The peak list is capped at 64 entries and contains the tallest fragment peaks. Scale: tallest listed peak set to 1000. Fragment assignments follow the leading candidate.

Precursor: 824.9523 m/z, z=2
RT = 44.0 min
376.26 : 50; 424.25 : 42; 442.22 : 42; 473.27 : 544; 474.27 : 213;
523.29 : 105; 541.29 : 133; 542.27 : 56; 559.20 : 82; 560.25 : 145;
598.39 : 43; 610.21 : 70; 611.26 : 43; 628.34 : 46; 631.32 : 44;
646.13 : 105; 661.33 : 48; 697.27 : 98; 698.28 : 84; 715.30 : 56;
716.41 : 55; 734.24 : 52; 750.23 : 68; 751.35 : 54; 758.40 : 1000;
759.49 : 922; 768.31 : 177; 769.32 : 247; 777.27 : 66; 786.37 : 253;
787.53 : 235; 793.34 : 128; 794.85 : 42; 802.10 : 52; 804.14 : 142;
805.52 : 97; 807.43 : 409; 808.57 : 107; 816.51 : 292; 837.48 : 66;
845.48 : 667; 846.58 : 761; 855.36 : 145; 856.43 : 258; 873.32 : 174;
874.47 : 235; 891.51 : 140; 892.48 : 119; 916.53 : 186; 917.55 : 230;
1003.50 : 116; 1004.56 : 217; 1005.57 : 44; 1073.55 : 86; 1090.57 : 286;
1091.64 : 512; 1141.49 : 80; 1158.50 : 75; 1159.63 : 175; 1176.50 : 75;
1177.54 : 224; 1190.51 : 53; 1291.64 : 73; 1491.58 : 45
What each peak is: 376.26 y1; 442.22 b5-H2O; 473.27 y2; 474.27 y2 M+1; 541.29 b6-H2O; 559.20 b6; 560.25 y3; 628.34 b7-H2O; 646.13 y11++ or b7; 661.33 y4; 715.30 b8-H2O; 758.40 y5; 786.37 b9-H2O; 845.48 y6; 873.32 b10-H2O; 891.51 b10; 916.53 y7; 1003.50 y8; 1073.55 y9-NH3; 1090.57 y9; 1158.50 b13-H2O; 1176.50 b13
Matches:
  GTTVTVSSASPTSPK[TMT6plex] (99%)
Modifications: a TMT 6/10/11-plex tag on K15 | Chemical formula: C67[13C]4H122N17[15N]O26 | Backbone bonds with an ion: 9 of 14 | From protein: Immunoglobulin alpha-2 heavy chain (P0DOX2) | Organism: Homo sapiens | Measured neutral mass: 1647.890 Da | Residues the ladder does not order: G1-V6

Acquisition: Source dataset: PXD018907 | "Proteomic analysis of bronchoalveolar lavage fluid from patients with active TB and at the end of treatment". In terms of species, the sample is from Homo sapiens. Conditions of this sample: material: bronchoalveolar lavage fluid supernatant; mixed groups: active TB pretreatment and end of treatment in one TMT set; extract: albumin and IgG depleted, C18 StageTip fractionated peptides; fraction: fraction 3. The peptides result from digestion with trypsin. Setup: Orbitrap Fusion Lumos, CID. Expect fragment mass errors of up to 0.5 m/z.